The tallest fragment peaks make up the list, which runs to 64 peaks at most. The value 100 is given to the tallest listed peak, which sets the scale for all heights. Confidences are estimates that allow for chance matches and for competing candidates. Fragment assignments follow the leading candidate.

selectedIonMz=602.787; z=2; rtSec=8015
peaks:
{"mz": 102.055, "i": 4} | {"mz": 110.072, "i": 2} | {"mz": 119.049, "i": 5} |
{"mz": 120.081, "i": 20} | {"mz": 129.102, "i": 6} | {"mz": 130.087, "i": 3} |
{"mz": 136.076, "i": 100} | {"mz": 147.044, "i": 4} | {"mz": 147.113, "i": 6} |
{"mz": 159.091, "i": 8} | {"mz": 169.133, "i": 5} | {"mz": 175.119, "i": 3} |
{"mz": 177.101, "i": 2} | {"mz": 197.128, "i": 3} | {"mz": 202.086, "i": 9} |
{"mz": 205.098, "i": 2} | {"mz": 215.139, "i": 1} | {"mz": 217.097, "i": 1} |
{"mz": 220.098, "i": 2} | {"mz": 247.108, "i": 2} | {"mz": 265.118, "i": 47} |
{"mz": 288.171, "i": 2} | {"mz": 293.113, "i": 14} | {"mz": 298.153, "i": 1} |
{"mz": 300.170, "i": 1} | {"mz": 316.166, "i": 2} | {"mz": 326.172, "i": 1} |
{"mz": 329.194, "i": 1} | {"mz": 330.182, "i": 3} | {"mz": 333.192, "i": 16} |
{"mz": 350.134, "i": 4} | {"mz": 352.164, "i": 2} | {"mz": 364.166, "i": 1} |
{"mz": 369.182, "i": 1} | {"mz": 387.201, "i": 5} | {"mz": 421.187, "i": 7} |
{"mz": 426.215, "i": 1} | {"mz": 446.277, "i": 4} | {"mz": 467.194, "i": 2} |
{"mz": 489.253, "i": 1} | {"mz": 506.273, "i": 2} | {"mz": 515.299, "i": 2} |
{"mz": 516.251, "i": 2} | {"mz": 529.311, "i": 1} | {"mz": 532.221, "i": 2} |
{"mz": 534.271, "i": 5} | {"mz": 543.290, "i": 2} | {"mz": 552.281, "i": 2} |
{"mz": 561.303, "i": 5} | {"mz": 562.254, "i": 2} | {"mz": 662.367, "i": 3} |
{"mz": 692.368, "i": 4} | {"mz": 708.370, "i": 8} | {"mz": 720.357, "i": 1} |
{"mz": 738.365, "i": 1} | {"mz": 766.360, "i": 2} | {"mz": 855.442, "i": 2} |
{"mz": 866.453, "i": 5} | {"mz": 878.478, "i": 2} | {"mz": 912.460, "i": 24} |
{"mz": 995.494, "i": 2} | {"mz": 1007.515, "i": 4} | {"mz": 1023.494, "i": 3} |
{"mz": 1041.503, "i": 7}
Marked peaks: 147.113 y1, 333.192 y2, 446.277 y3, 561.303 y4, 708.370 y5, 855.442 y6, 912.460 y7, 1041.503 y8, 293.113 b2, 350.134 b3, 129.102 y1-H2O, 130.087 y1-NH3, 316.166 y2-NH3, 543.290 y4-H2O, 1023.494 y8-H2O, 265.118 a2, 177.101 internal-GF-CO, 205.098 internal-GF, 300.170 internal-LW, 352.164 internal-GFF, 467.194 internal-GFFS[+27.9949], 102.055 Imm-E, 120.081 Imm-F, 136.076 Imm-Y, 159.091 Imm-W
Hits:
1) YEGFFS[+27.9949]LWK - high
PTMs: formylation on S6 | Share of listed intensity explained: 74% | Bonds covered: 8 of 8 | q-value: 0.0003 | Precursor neutral mass: 1203.559 Da | Residues whose order the peaks leave open: none

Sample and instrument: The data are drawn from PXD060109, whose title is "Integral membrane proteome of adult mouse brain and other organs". organism=Mus musculus. Sample details: genotype: wild type; material: heart; extract: integral membrane fraction (carbonate-extracted); time: adult. Proteolysis was carried out with trypsin.